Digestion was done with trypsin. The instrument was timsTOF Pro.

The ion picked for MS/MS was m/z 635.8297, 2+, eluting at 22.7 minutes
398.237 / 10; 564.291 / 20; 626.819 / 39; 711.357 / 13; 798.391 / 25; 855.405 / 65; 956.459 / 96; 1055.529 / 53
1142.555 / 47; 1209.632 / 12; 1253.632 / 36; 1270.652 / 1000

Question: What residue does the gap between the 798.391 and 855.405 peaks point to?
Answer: With a residue mass of 57.021, glycine (G) matches the gap of 57.014.

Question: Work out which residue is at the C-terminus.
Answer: That is arginine (R).

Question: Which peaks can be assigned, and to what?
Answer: 398.237 b4-H2O, 564.291 y5, 626.819 p-H2O(2+), 711.357 y6, 798.391 y7, 855.405 y8, 956.459 y9, 1055.529 y10, 1142.555 y11, 1270.652 p

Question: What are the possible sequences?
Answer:
- KSVTGSFGQGFR | confident, 99%

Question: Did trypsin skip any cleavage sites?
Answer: Missed cleavage count: 1; located after K1.